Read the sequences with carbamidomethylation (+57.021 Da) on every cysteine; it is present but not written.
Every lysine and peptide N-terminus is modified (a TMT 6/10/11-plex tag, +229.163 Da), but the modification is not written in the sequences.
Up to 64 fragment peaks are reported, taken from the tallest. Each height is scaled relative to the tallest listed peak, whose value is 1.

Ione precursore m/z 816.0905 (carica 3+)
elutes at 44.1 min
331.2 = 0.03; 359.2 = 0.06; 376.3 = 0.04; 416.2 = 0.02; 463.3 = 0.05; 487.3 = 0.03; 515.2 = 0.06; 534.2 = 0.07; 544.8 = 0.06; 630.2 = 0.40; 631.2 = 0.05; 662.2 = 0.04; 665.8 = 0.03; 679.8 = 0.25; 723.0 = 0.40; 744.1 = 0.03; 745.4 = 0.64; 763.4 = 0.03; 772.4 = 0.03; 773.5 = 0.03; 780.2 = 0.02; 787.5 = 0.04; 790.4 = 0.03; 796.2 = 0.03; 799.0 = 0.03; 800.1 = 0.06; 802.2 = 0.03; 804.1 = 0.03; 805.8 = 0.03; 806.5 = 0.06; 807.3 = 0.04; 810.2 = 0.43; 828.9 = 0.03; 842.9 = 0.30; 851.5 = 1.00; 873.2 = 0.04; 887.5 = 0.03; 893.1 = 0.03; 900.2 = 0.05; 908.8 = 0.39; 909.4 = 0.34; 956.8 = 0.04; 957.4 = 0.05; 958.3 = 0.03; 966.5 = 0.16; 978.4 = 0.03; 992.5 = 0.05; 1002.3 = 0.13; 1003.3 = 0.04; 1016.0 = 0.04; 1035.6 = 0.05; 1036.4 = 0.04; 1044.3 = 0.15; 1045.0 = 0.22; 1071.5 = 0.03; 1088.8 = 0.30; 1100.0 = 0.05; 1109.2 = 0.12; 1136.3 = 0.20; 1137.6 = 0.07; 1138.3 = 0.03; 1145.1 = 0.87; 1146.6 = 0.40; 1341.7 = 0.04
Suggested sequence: EGVDDQESLRPSNQQASK - 99%
Elemental formula: C95[13C]8H170N28[15N]2O38; Explained intensity: 63%; Protein match: Secretogranin-1 (Chgb, P16014); Species: Mus musculus; Precursor neutral mass: 2445.250 Da; Residues the ladder does not order: S8-R10, P11-N13
Ion assignments: 331.2 [a(1)], 376.3 [y(1)], 416.2 [b(2)], 463.3 [y(2)], 487.3 [a(3)], 515.2 [b(3)], 534.2 [y(3)], 630.2 [b(4)], 631.2 [b(4) isotope], 662.2 [y(4)], 679.8 [b(10)²⁺ or y(10)²⁺], 723.0 [y(11)²⁺], 745.4 [b(5)], 787.5 [y(12)²⁺], 790.4 [y(5)], 810.2 [precursor-H2O³⁺], 828.9 [b(13)²⁺], 842.9 [y(13)-NH3²⁺ or y(13)-H2O²⁺], 851.5 [y(13)²⁺], 873.2 [b(6)], 887.5 [y(6)-NH3], 893.1 [b(14)²⁺], 908.8 [y(14)²⁺], 966.5 [y(15)²⁺], 992.5 [b(16)²⁺], 1002.3 [b(7)], 1003.3 [b(7) isotope], 1016.0 [y(16)²⁺], 1045.0 [y(17)²⁺], 1088.8 [y(8)]

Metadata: The sample is from Mus musculus. Enzymatic digestion was performed using trypsin. Note that fragmentation was by CID. Fragments were measured at unit resolution, so match them within 0.5 m/z.